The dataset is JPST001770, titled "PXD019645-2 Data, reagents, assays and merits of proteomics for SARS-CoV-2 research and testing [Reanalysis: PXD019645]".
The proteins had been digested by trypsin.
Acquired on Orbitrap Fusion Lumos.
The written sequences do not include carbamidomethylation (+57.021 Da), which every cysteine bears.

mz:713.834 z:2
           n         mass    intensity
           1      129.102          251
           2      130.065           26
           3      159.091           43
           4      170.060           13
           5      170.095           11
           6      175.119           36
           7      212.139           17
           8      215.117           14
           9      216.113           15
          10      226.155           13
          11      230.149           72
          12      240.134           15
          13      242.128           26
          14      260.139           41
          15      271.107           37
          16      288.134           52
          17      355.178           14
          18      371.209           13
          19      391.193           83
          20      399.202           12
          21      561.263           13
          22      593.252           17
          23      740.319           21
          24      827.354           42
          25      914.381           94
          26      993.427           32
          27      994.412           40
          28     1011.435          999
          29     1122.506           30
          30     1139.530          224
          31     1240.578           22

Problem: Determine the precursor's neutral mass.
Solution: Neutral mass: 1425.653 Da; formula: (m/z − 1.00728) × 2.

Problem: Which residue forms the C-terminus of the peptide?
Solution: That is arginine (R).

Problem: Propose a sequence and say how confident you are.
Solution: WTKPSSFSDSER (0.99)

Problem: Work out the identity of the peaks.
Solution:
159.091  W immonium
175.119  y1
212.139  int TK-H2O
226.155  int KP
230.149  int TK
260.139  a2
288.134  b2
391.193  y3
399.202  b3-NH3
561.263  y10-H2O^2+
593.252  y5
740.319  y6
827.354  y7
914.381  y8
993.427  y9-H2O
994.412  y9-NH3
1011.435  y9
1122.506  y10-NH3
1139.530  y10
1240.578  y11